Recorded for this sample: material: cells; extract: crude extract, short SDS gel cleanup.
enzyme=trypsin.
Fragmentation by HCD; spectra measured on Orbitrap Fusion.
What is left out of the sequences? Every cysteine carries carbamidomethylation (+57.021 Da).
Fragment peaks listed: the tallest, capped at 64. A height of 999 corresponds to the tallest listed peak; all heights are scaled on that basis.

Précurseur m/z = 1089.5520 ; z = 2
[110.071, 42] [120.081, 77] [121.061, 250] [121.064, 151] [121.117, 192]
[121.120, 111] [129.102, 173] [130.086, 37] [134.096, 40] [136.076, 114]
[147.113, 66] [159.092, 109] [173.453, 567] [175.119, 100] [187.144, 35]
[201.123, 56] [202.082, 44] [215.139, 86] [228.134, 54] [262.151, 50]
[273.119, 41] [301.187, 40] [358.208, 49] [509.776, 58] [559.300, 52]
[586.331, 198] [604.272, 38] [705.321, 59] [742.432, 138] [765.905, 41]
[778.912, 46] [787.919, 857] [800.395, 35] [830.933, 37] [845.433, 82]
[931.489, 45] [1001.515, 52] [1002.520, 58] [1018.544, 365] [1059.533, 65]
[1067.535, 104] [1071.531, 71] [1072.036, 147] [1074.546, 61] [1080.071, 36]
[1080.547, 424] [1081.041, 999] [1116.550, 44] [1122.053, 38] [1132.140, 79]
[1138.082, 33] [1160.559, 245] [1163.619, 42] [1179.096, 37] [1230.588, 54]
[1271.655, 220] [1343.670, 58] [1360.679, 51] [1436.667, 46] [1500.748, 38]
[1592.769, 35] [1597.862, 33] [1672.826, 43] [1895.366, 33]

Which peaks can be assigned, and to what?
- 175.119: y1
- 262.151: y2
- 586.331: y5
- 742.432: y6
- 1018.544: y8
- 787.919: y13++
- 845.433: y14++
- 1002.520: y16++
- 604.272: b5
- 705.321: b6
- 931.489: b8
- 1160.559: b10
- 1436.667: b12
- 1592.769: b13
- 1001.515: y8-NH3
- 1116.550: y9-NH3
- 1230.588: y10-NH3
- 1343.670: y11-NH3
- 778.912: y13-H2O++
- 800.395: b7-H2O
- 1080.547: precursor-H2O++
- 1081.041: precursor-NH3++
- 187.144: TI-CO internal
- 202.082: NS internal
- 215.139: TI internal
- 228.134: LN internal
- 120.081: immonium F
- 159.092: immonium W

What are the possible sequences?
- SSWKDTILNDFERPLNSR (0.99)

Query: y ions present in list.
y1, y2, y5, y6, y8, y13, y14 and y16.